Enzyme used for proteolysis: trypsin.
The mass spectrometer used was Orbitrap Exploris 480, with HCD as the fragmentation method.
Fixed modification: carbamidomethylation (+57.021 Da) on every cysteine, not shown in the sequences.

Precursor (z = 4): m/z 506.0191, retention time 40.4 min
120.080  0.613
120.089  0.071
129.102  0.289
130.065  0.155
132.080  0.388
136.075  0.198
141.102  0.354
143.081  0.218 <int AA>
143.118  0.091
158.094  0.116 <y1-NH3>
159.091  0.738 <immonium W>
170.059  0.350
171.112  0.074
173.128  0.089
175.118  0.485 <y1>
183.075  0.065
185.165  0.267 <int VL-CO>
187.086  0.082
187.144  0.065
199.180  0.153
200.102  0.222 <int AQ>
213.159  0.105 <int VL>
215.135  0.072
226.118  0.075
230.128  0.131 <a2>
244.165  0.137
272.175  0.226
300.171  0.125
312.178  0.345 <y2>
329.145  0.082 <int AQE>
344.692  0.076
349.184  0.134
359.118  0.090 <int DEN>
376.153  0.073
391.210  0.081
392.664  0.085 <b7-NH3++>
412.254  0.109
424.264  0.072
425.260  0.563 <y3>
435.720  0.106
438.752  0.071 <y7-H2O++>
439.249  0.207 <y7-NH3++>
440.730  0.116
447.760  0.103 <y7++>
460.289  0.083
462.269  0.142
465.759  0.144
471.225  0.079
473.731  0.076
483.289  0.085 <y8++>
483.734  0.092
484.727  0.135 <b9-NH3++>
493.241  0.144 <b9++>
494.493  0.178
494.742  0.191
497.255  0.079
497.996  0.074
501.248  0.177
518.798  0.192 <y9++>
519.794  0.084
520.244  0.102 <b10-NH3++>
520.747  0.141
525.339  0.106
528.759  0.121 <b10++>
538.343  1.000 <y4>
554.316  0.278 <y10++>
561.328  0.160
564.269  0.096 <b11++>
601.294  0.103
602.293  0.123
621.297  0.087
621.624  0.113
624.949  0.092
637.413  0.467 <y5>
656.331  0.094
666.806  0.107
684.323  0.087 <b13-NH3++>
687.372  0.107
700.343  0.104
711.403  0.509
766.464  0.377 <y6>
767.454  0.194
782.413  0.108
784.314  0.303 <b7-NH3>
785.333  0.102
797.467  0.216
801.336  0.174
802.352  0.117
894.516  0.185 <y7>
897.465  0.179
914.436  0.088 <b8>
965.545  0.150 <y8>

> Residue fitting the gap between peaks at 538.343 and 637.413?
With a residue mass of 99.068, valine (V) matches the gap of 99.070.

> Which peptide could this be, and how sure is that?
  WAGKDENIAAAQEVLLHR 0.99

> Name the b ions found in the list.
b8, b9, b10 and b11.